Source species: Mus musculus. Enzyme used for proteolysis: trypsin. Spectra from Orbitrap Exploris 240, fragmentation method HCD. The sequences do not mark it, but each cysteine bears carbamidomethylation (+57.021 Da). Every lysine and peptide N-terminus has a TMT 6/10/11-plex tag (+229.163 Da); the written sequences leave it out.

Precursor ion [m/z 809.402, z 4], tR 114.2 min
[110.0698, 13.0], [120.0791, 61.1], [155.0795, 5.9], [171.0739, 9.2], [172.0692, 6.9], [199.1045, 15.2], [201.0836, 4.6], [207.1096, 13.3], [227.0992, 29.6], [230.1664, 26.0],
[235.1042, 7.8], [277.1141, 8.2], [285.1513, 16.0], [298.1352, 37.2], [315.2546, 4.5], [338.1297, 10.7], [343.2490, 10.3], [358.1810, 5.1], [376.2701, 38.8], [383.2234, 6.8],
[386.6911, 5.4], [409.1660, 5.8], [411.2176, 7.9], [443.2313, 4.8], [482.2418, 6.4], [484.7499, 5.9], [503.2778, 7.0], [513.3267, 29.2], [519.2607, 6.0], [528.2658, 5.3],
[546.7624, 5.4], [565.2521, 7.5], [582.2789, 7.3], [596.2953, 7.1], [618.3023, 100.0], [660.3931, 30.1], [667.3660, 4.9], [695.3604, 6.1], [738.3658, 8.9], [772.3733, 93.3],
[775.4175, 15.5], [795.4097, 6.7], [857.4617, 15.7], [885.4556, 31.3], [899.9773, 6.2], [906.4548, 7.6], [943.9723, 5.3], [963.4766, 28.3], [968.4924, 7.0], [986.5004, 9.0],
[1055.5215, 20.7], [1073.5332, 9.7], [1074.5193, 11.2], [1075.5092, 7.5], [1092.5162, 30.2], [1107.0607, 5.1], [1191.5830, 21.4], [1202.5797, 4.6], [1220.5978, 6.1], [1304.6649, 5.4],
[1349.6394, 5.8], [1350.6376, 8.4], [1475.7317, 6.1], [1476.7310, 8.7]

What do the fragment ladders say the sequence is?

The neutral mass is 3233.579 Da for the 4+ precursor at m/z 809.402.

Stepping through the y ions from the C-terminus, beginning from water plus a proton (19.018):
y1 376.2701: +357.2523 = K(+229.16)
y2 513.3267: +137.0566 = H
y3 660.3931: +147.0664 = F
y4 775.4175: +115.0244 = D
y5 906.4548: +131.0373 = M
y6 963.4766: +57.0218 = G
y7 1092.5162: +129.0396 = E
y8 1191.5830: +99.0668 = V
y9 1304.6649: +113.0819 = L/I
y11 1475.7317: +171.0668 = a gap that could be G + N
End of the y ladder to MH+: 1758.85 = residues left unassigned

Reading the b ions from the N-terminus, with a proton (1.007) as the start:
b1 343.2490: +342.2417 = L/I with the terminal +229.16
b2 503.2778: +160.0288 = C(+57.02)
b3 618.3023: +115.0245 = D
b5 772.3733: +154.0710 = a gap that could be G + P
b6 885.4556: +113.0823 = L/I
b7 986.5004: +101.0448 = T
b8 1073.5332: +87.0328 = S
b9 1220.5978: +147.0646 = F
b10 1349.6394: +129.0416 = E

Between the cleavages of b 1349.6394 and y 1475.7317, by the precursor mass: 410.22 = residues left unassigned

Sequence with mass gaps: LCD(154.0710 Da)LTSFE(410.22 Da)(171.0668 Da)LVEGMDFHK. Any L could be I.

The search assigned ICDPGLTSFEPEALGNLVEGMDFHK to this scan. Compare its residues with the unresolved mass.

- PG: calculated 154.074, observed 154.0710
- PEAL: calculated 410.217, observed 410.22
- GN: calculated 171.064, observed 171.0668
Peptide mass: 3233.614 Da (calculated).

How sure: very high
What each peak is: 618.30: b3, 772.37: b5, 120.08: imm(F), 376.27: y1, 298.14: internal-PEA, 885.46: b6, 1092.52: y7, 660.39: y3, 227.10: internal-EP, 513.33: y2, 963.48: y6, 230.17: cleaved tag, 1191.58: y8, 1055.52: b8-H2O, 285.15: internal-LGN, 857.46: a6, 775.42: y4, 199.10: internal-EP-CO, 207.11: internal-SF-CO, 110.07: imm(H), 343.25: b1, 1073.53: b8, 986.50: b7, 738.37: y11++, 1476.73: y11 13C, 1350.64: b10 13C, 277.11: internal-FE, 411.22: internal-PEAL, 235.10: internal-SF, 906.45: y5, 582.28: internal-PEALGN, 596.30: y8++, 968.49: b7-H2O, 503.28: b2, 172.07: internal-GN, 482.24: y6++, 1220.60: b9, 1475.73: y11, 155.08: internal-PG, 1349.64: b10, 546.76: y7++, 1304.66: y9, 1202.58: b9-H2O, 201.08: internal-EA, 315.25: a1